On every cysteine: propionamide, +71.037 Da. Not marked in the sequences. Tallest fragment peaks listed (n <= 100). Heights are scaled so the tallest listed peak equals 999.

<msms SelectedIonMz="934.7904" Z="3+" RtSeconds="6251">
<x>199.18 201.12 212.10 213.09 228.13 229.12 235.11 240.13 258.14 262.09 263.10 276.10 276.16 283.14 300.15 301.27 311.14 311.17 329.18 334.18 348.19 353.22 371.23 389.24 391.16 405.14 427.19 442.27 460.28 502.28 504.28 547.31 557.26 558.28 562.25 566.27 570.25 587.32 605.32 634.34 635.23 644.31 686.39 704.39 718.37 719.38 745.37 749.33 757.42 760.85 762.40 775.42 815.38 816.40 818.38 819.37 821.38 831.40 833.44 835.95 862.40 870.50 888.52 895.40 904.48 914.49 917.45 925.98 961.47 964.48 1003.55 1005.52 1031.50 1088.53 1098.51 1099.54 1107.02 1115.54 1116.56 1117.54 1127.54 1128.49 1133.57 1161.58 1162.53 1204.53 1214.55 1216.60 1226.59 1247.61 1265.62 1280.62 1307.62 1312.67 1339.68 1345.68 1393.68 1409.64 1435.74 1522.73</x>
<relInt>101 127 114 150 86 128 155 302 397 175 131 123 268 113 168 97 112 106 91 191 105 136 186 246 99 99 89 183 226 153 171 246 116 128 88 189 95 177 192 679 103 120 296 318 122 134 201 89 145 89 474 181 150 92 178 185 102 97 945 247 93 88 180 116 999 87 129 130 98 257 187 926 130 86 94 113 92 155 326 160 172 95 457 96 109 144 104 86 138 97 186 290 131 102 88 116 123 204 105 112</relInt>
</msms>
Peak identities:
- y2+, 276.16
- y3+, 389.24
- y4+, 460.28
- y5+, 547.31
- y6+, 634.34
- y7+, 762.40
- y8+, 833.44
- y9+, 904.48
- y10+, 1005.52
- y11+, 1133.57
- y12+, 1280.62
- y13+, 1409.64
- y20++, 1099.54
- b2+, 258.14
- b3+, 371.23
- b4+, 442.27
- b5+, 605.32
- b6+, 704.39
- b7+, 775.42
- b8+, 888.52
- b9+, 1003.55
- b9++, 502.28
- b11+, 1265.62
- b12+, 1393.68
- b13+, 1522.73
- y7-NH3+, 745.37
- y8-NH3+, 816.40
- y11-NH3+, 1116.56
- y11-H2O++, 558.28
- y14-NH3++, 760.85
- b2-H2O+, 240.13
- b3-H2O+, 353.22
- b5-H2O+, 587.32
- b6-H2O+, 686.39
- b7-H2O+, 757.42
- b8-H2O+, 870.50
- b11-H2O+, 1247.61
- internal LD-CO, 201.12
- internal LD, 229.12
- internal AY, 235.11
- internal DF, 263.10
- internal M[Oxidation]Q, 276.10
- internal ALD, 300.15
- internal AYV, 334.18
- internal LAY, 348.19
- internal FDQ, 391.16
- internal QEM[Oxidation], 405.14
Best hit: EKLAYVALDFDQEM[Oxidation]QTAAQSSALEK [confident]
Mass error: +2.3 ppm
Intensity explained: 65%
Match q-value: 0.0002
Precursor neutral mass: 2801.349 Da

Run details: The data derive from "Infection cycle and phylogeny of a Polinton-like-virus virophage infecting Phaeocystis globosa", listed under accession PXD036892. Viral lysates: SDS lysis, SDS-PAGE and in-gel trypsin digestion, 60 min gradient. Cells: SDS lysis, bead beating and sonication, S-Trap in-solution trypsin digestion, 120 min gradient. Nano-LC-MS/MS on Q Exactive Plus or HF, positive mode, data-dependent HCD. Sample conditions: method: Q Exactive HF. The peptides result from digestion with trypsin. The experiment used HCD for fragmentation.